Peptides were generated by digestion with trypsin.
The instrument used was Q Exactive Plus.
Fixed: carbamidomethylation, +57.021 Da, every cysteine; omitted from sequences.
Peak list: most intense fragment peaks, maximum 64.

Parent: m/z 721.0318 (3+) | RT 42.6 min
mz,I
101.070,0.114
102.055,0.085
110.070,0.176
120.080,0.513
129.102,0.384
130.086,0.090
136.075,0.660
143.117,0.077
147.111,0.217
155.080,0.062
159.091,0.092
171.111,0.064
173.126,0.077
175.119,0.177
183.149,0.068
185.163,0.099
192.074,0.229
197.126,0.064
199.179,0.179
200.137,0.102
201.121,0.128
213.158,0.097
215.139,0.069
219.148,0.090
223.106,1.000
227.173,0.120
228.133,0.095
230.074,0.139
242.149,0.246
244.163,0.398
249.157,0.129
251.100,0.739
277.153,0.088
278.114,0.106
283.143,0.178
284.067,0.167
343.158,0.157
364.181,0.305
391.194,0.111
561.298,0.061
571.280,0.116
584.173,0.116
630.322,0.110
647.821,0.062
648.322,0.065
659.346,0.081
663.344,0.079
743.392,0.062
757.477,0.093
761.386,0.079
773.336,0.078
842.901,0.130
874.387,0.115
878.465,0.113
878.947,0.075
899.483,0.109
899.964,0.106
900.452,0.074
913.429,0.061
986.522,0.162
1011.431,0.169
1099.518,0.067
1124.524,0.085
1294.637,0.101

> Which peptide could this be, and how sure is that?
SYILYNIGLIHTSN(deam)GEHTK
Probability correct: 95%

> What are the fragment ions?
* 147.111 = y1+
* 571.280 = y5+
* 773.336 = y7+
* 874.387 = y8+
* 1011.431 = y9+
* 1124.524 = y10+
* 1294.637 = y12+
* 647.821 = y12++
* 761.386 = y14++
* 842.901 = y15++
* 251.100 = b2+
* 364.181 = b3+
* 129.102 = y1-H2O+
* 130.086 = y1-NH3+
* 223.106 = a2+
* 391.194 = internal LYN
* 102.055 = imm E
* 110.070 = imm H
* 136.075 = imm Y
* 648.322 = y12++ isotope

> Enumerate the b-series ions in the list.
b2 and b3.

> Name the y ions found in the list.
y1, y5, y7, y8, y9, y10, y12, y14 and y15.

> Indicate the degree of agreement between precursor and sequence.
The deviation from the calculated m/z of 721.0357 is -5.3 ppm.